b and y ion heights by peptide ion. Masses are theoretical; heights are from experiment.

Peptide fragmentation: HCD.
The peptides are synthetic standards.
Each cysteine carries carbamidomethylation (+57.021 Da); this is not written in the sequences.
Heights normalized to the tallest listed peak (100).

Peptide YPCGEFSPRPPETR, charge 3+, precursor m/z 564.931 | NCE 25
261.123 12 b2+
276.167 23 y2+
421.154 8 b3+
426.738 2 y7++
470.254 4 y8++
543.788 15 y9++
547.740 2 b9++
599.315 4 y5+
608.309 4 y10++
636.820 44 y11++
709.314 19 b12++
716.836 100 y12++
765.362 44 y13++

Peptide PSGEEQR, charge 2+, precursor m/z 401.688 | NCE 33
175.119 12 y1+
185.092 6 b2+
303.178 20 y2+
432.220 8 y3+
561.263 3 y4+
618.284 35 y5+
705.316 100 y6+

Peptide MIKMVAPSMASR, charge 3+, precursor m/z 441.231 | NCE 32
175.119 18 y1+
245.132 12 b2+
262.151 9 y2+
324.660 39 y6++
333.188 38 y3+
360.179 1 y7++
373.227 8 b3+
386.216 2 b7++
464.229 49 y4+
504.267 14 b4+
530.771 1 b10++
539.281 4 y10++
551.261 100 y5+
595.823 2 y11++
603.336 11 b5+
648.313 75 y6+
674.373 17 b6+
719.350 7 y7+
771.426 2 b7+
818.419 7 y8+
949.459 7 y9+

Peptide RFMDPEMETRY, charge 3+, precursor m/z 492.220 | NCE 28
182.081 12 y1+
275.626 2 b4++
304.177 4 b2+
324.152 7 b5++
338.182 5 y2+
350.160 7 y5++
388.673 1 b6++
435.217 13 b3+
439.230 28 y3+
463.208 8 y7++
550.244 100 b4+
568.273 53 y4+
647.297 31 b5+
699.313 67 y5+
776.340 50 b6+
828.356 8 y6+
907.380 4 b7+
925.408 2 y7+

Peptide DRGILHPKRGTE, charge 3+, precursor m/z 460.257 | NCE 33
148.060 10 y1+
272.135 1 b2+
344.193 80 y6++
346.696 17 b6++
412.722 6 y7++
442.241 14 b4+
462.231 6 y4+
554.317 6 y10++
555.325 82 b5+
590.326 15 y5+
687.378 100 y6+
692.384 28 b6+
824.437 3 y7+

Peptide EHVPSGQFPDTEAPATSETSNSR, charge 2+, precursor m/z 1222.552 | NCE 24
267.109 23 b2+
366.177 67 b3+
463.230 3 b4+
550.262 5 b5+
564.274 5 y5+
735.342 13 b7+
780.348 5 y7+
881.396 7 y8+
882.410 21 b8+
1039.967 100 y20++
1049.486 31 y10+
1089.501 33 y21++
1094.490 11 b10+
1120.523 13 y11+
1158.030 7 y22++
1195.538 5 b11+
1249.566 3 y12+
1324.580 7 b12+
1350.613 18 y13+
1395.618 15 b13+
1562.693 25 y15+
1563.707 21 b15+
1709.761 8 y16+

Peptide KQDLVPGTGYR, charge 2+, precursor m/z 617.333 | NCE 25
175.119 2 y1+
257.161 5 b2+
325.666 2 y6++
372.188 8 b3+
485.272 6 b4+
553.273 9 y5+
584.340 40 b5+
650.326 100 y6+
749.394 16 y7+
862.478 13 y8+
977.505 33 y9+
1105.564 24 y10+

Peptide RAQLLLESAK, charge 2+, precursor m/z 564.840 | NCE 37
147.113 81 y1+
218.150 44 y2+
228.146 2 b2+
291.690 14 b5++
305.182 52 y3+
348.232 7 b6++
356.204 11 b3+
412.753 2 b7++
434.225 13 y4+
456.269 1 b8++
469.288 44 b4+
547.309 11 y5+
582.372 100 b5+
660.393 3 y6+
695.456 62 b6+
773.477 2 y7+
824.499 67 b7+
911.531 35 b8+
972.572 2 y9+
982.568 22 b9+